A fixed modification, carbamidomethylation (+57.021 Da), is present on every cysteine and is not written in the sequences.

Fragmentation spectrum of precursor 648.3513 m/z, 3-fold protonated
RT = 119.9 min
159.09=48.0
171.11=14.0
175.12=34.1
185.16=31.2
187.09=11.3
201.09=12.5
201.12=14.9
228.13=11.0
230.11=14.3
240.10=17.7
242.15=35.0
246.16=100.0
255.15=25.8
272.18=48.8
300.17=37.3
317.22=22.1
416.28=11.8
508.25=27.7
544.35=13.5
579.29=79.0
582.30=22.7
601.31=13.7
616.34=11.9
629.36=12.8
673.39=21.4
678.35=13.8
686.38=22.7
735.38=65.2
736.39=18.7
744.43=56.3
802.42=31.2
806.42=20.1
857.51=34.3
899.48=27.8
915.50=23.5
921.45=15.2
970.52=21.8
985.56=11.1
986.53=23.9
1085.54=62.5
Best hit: WLIGMTQQQLAEQVGIK
Conf.: 99%
Elemental formula: C87H143N23O25S
Calculated mass: 1942.0346 Da
Mass error: -1.3 ppm
Intensity explained: 28%
Backbone bonds with an ion: 9 of 16
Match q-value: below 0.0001
Protein: DNA-binding protein, putative (SPO2959, Q5LP89)
Residues: 18-34
Taxon: Ruegeria pomeroyi
Measured neutral mass: 1942.032 Da
Stretches of unproven order: W1-L2, I3-M5, T6-Q8, G15-K17
Annotated peaks:
- 744.43: y7
- 272.18: a2
- 159.09: immonium W
- 300.17: b2
- 857.51: y8
- 317.22: y3
- 673.39: y6
- 601.31: b5
- 544.35: y5
- 416.28: y4
- 985.56: y9
Probably mixed in: LQFDMSAETDAGVAFDAR (3+), giving y1 175.12, b2 242.15, y2 246.16, y4 508.25, y5 579.29, y7 735.38, y8 806.42, y9 921.45

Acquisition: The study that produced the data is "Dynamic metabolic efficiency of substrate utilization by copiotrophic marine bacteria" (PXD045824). The study covers Alteromonas macleodii and Ruegeria pomeroyi DSS-3. The sample: strain: DSS-3; material: cells; medium: acetate. enzyme=trypsin. Analysis was carried out on Orbitrap Fusion.